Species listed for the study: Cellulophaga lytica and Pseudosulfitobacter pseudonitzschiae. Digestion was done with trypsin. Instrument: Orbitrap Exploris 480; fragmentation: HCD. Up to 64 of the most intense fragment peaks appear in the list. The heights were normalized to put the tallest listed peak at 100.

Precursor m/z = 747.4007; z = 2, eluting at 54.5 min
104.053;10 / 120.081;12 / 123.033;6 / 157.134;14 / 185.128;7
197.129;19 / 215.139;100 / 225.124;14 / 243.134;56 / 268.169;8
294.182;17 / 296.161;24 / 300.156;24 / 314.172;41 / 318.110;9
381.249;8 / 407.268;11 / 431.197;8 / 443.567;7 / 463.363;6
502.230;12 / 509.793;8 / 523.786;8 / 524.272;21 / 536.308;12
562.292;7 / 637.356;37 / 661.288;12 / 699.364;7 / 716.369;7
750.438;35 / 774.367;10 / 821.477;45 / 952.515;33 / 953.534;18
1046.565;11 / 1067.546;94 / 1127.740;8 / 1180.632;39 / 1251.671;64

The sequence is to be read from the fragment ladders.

The precursor at m/z 747.4007, charge 2+, has a neutral mass of 1492.787 Da.

y series, C-terminal residue first, counted from water plus a proton (19.018):
y2 294.182: +275.164 = a gap (could be F + K, in either order)
y3 407.268: +113.086 = L/I
y4 536.308: +129.040 = E
y5 637.356: +101.048 = T
y6 750.438: +113.082 = L/I
y7 821.477: +71.039 = A
y8 952.515: +131.038 = M
y9 1067.546: +115.031 = D
y10 1180.632: +113.086 = L/I
y11 1251.671: +71.039 = A
From the end of the y ladder to the whole peptide (MH+): 242.12 = a gap (could be E + L/I, or K + N, in either order)

Starting from a proton (1.007), the b series reads from the N-terminus:
b2 243.134: +242.127 = a gap (could be E + L/I, or K + N, in either order)
b3 314.172: +71.038 = A

So far the sequence reads <gap 242.127>ALDMALTEL<gap 275.164>, with masses in place of the unread parts. Mass does not tell L from I, so L stands for either.

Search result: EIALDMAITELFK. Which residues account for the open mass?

EI accounts for the 242.127 gap (calc. 242.127).
FK accounts for the 275.164 gap (calc. 275.163).
The whole peptide comes to 1492.785 Da, against 1492.787 measured.

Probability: 0.99
Labelled peaks: 215.14: a2 | 1067.55: y9 | 1251.67: y11 | 243.13: b2 | 821.48: y7 | 314.17: b3 | 1180.63: y10 | 637.36: y5 | 750.44: y6 | 952.52: y8 | 300.16: internal ALD | 296.16: b3-18 | 524.27: b5-18 | 294.18: y2 | 157.13: internal IA-28 | 225.12: b2-18 | 536.31: y4 | 120.08: immonium F | 407.27: y3 | 104.05: immonium M | 318.11: internal DMA | 431.20: internal ALDM | 185.13: internal IA